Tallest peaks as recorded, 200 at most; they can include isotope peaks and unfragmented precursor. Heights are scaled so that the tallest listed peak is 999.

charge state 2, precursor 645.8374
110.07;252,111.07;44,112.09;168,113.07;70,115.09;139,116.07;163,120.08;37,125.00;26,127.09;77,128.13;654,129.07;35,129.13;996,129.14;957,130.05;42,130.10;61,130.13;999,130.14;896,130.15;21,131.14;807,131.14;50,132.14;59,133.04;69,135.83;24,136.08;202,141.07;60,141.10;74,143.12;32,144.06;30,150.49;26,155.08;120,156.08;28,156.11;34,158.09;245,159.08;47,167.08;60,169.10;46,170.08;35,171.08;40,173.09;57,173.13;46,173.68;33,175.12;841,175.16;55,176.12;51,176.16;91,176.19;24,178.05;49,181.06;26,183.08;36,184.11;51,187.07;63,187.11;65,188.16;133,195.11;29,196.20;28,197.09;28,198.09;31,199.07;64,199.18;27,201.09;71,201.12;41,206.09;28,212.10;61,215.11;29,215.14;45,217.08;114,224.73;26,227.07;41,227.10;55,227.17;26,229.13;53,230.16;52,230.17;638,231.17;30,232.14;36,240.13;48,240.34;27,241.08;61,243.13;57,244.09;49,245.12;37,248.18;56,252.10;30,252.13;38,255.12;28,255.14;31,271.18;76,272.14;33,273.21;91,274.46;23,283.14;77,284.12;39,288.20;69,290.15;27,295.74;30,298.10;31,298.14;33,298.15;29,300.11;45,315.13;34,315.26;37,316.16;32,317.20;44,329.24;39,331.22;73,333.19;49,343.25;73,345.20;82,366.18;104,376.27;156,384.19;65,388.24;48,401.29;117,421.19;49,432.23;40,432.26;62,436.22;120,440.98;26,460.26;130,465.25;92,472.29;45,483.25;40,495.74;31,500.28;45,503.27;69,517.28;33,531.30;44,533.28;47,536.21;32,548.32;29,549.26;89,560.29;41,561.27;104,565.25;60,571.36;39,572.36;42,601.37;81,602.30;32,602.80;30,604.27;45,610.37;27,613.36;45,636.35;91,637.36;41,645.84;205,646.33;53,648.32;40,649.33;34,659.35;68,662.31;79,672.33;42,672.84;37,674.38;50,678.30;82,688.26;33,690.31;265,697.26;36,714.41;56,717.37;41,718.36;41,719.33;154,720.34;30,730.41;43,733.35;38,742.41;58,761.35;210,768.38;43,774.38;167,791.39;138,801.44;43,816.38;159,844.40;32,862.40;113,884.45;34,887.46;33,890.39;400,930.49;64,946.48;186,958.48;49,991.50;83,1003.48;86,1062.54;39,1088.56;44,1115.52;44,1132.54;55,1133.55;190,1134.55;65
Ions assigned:
175.12: y1 +R
288.20: y2 +I
401.29: y3 +I
601.37: y5 +AE
730.41: y6 +E
946.48: y8 +SE
345.20: b1 +[+229.1629]-D
432.23: b2 +S
561.27: b3 +E
690.31: b4 +E
761.35: b5 +A
890.39: b6 +E
1003.48: b7 +I
158.09: y1-NH3
271.18: y2-NH3
317.20: a1
533.28: a3
733.35: a5
862.40: a6
645.84: parent 2+
112.09: imm(R-NH3)
230.17: cleaved tag
128.13: reporter ion
129.13: reporter ion
129.14: reporter ion
130.13: reporter ion
130.14: reporter ion
130.15: reporter ion
131.14: reporter ion
131.14: reporter ion
132.14: reporter ion 13C
176.12: y1 13C
231.17: cleaved tag 13C
Peptide candidates:
1. [+229.1629]-DSEEAEIIR (0.90)
Molecular formula: C51[13C]4H92N13[15N]O21
Monoisotopic mass: 1289.6666 Da
Precursor mass error: -4.9 ppm
Share of listed intensity explained: 52%
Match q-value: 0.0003
Order taken from the database: none

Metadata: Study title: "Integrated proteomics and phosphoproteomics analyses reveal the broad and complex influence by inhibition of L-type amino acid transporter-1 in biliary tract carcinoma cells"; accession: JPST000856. The material is from Homo sapiens. Sample details: strain: KKU-100; material: biliary tract cancer cells; extract: whole proteome. For digestion, trypsin was used. Spectra were acquired on Q Exactive.